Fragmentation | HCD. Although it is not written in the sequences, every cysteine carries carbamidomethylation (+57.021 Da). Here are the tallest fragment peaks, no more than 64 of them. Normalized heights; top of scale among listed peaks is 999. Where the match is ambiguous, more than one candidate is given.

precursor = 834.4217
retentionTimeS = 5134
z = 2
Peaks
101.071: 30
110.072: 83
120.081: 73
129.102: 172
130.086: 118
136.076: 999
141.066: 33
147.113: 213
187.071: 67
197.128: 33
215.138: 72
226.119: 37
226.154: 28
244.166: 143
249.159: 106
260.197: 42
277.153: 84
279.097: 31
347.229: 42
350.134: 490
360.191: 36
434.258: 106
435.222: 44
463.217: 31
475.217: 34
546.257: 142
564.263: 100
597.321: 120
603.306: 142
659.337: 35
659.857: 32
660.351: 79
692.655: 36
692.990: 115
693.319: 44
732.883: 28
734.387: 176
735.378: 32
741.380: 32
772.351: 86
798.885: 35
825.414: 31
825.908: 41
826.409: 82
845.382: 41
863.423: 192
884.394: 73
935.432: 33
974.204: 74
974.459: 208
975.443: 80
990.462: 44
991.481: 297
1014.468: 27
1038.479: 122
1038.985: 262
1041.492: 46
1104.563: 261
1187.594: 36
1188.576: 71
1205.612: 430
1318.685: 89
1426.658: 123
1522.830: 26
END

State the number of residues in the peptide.
It has 14 residues.

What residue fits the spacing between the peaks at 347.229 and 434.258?
That is a gap of 87.029, so it matches serine (S) (residue mass 87.032).

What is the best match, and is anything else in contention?
ADYLTLQEHYSSLK
Match probability: 99%
Alternative assignments: n/a

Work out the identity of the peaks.
mz,ion
136.076,imm Y
350.134,b3
1205.612,y10
991.481,y8
1104.563,y9
147.113,y1
974.459,y8-NH3
863.423,y7
734.387,y6
129.102,y1-H2O
546.257,b5-H2O
603.306,y10++
597.321,y5
130.086,y1-NH3
249.159,int(YL-CO)
434.258,y4
564.263,b5
1318.685,y11
277.153,int(YL)
110.072,imm H
215.138,int(LT)
1188.576,y10-NH3
187.071,b2
435.222,a4
347.229,y3
260.197,y2
825.908,precursor-NH3++
1187.594,y10-H2O
659.337,b6-H2O
798.885,y13++
197.128,int(LT-H2O)
741.380,y12++
659.857,y11++
279.097,int(DY)
825.414,precursor-H2O++
463.217,b4
101.071,imm Q

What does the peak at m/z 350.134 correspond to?
m/z 350.134 represents b3, namely the first 3 residues (ADY), charge 1+.

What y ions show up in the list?
y1, y2, y3, y4, y5, y6, y7, y8, y9, y10, y11, y12 and y13.